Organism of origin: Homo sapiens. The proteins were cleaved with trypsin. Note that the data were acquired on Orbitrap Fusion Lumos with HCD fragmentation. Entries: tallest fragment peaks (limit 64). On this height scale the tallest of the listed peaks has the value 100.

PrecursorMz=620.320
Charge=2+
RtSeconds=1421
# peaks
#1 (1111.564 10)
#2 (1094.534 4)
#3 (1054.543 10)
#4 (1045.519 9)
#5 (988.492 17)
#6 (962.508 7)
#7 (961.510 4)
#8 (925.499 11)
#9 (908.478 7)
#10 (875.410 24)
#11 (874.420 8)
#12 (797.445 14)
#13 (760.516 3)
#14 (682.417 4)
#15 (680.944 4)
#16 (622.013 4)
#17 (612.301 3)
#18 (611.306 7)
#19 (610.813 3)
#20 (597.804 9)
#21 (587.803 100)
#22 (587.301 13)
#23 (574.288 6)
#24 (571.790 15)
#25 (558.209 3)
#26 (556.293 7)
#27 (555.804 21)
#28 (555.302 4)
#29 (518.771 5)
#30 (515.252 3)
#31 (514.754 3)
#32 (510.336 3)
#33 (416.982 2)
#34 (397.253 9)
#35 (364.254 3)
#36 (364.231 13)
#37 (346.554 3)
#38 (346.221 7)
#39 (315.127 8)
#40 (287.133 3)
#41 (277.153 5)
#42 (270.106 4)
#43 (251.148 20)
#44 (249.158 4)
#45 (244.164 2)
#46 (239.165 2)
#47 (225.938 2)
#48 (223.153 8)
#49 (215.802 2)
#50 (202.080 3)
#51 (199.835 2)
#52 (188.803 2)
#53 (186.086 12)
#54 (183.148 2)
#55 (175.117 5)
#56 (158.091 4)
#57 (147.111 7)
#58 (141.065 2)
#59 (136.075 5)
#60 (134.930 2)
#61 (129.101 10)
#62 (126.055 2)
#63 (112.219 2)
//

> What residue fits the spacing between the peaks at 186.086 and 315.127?
Observed difference: 129.041. Matching residue: glutamate (E). Residue mass: 129.043.

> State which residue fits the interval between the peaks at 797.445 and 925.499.
A residue mass of 128.059, that of glutamine (Q), matches the observed gap of 128.054.

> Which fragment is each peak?
y1 +K 147.111
y3 +HL 397.253
y4 +I 510.336
y6 +AT 682.417
y7 +D 797.445
y8 +Q 925.499
y9 +E 1054.543
y10 +G 1111.564
b2 +[Carbamidomethyl]-AG 186.086
b3 +E 315.127
b5 +QD 558.209
y1-H2O 129.101
y8-NH3 908.478
y9-H2O 2+ 518.771
y10-NH3 1094.534
a2 158.091
a3 287.133
parent-H2O 2+ 611.306
internal IHL 364.231

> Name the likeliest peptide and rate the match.
#1 [Carbamidomethyl]-AGEQDATIHLK | 0.85

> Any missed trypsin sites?
None were missed.

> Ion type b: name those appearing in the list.
b2, b3 and b5.

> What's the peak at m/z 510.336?
Assignment for m/z 510.336: y4, i.e. the last 4 residues (IHLK), charge 1+.

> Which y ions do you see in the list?
y1, y3, y4, y6, y7, y8, y9 and y10.